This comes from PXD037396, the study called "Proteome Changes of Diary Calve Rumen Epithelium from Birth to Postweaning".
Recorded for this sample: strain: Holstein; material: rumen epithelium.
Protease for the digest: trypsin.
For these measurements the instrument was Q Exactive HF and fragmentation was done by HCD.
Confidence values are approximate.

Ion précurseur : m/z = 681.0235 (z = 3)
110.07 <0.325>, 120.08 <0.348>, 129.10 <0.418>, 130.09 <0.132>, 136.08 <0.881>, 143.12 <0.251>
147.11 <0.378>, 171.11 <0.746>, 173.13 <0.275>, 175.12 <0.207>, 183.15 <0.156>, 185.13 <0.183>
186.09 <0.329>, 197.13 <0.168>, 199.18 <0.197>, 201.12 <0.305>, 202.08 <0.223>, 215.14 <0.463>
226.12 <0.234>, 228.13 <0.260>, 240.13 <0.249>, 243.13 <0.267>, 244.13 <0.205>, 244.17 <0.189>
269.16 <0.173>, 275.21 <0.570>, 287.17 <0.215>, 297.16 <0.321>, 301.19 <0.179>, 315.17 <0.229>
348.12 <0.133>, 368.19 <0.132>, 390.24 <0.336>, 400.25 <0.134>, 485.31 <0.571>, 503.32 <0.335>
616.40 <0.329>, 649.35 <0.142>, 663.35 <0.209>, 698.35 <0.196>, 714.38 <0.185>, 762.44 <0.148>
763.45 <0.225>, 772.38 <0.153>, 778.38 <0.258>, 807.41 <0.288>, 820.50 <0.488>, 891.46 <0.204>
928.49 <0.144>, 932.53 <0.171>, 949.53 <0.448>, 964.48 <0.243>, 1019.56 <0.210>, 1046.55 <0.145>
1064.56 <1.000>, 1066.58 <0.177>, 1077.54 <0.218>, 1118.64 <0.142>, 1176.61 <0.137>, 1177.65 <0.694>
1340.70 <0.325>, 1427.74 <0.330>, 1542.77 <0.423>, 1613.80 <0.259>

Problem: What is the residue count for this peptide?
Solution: 19 residues.

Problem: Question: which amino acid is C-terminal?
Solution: K = lysine.

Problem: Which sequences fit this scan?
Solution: LGGSLADSYLDEGFLLDKK
ID confidence: 99%
Runners-up: none

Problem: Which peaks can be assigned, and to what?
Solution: 120.08 (Imm-F); 129.10 (y1-H2O); 130.09 (y1-NH3); 136.08 (Imm-Y); 143.12 (a2); 147.11 (y1); 171.11 (b2); 173.13 (internal-SL-CO); 185.13 (internal-LA); 201.12 (internal-SL); 202.08 (internal-GGS); 228.13 (b3); 275.21 (y2); 287.17 (a4); 297.16 (b4-H2O); 315.17 (b4); 390.24 (y3); 485.31 (y4-H2O); 503.32 (y4); 616.40 (y5); 714.38 (y12++); 807.41 (y14++); 820.50 (y7); 949.53 (y8); 964.48 (y18++); 1046.55 (y9-H2O); 1064.56 (y9); 1177.65 (y10); 1340.70 (y11); 1427.74 (y12); 1542.77 (y13); 1613.80 (y14)